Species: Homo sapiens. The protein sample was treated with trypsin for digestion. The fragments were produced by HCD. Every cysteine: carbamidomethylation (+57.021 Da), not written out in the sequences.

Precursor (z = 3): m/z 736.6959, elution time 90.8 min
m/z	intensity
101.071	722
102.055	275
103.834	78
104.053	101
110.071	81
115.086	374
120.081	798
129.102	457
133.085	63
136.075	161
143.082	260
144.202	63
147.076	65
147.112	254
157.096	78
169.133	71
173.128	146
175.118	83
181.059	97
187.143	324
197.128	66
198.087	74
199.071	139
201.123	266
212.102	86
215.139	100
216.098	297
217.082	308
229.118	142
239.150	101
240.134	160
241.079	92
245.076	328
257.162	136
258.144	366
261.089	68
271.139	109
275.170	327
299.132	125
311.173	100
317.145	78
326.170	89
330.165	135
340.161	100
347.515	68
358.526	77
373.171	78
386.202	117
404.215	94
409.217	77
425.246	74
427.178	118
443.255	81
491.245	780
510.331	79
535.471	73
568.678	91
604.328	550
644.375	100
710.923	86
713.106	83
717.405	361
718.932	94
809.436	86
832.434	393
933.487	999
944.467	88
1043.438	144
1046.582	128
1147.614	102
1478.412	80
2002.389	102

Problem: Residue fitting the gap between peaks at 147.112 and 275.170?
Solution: The residue matching the gap of 128.058 is glutamine (Q), residue mass 128.059.

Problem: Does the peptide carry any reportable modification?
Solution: No, none to report.

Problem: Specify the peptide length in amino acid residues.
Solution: 20 residues long.

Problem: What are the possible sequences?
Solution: AAQSLDEMSQTITDLLSEQK
Reliability: 0.99

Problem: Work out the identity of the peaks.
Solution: imm Q at 101.071, imm E at 102.055, imm M at 104.053, a2 at 115.086, y1-H2O at 129.102, b2 at 143.082, y1 at 147.112, SL-CO internal at 173.128, TI-CO internal at 187.143, TI-H2O internal at 197.128, QS-H2O internal at 198.087, TD-H2O internal at 199.071, SL internal at 201.123, TI internal at 215.139, QS internal at 216.098, TD internal at 217.082, LD internal at 229.118, DE internal at 245.076, y2-H2O at 257.162, y2-NH3 at 258.144, EM internal at 261.089, b3 at 271.139, y2 at 275.170, SQT-H2O internal at 299.132, SQT internal at 317.145, ITD internal at 330.165, b4-H2O at 340.161, y3-H2O at 386.202, y3 at 404.215, y4 at 491.245, y5 at 604.328, y6 at 717.405, y7 at 832.434, y8 at 933.487, b10-H2O at 1043.438, y9 at 1046.582, y10 at 1147.614

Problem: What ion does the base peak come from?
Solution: m/z 933.487 is assigned as y8, that is, the last 8 residues (TDLLSEQK), charge 1+.

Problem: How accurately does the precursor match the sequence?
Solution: The computed m/z is 736.6949; the error is therefore +1.4 ppm.

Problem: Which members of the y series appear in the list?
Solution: y1, y2, y3, y4, y5, y6, y7, y8, y9 and y10.

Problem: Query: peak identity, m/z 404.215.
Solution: At m/z 404.215 the ion is y3, which denotes the last 3 residues (EQK), charge 1+.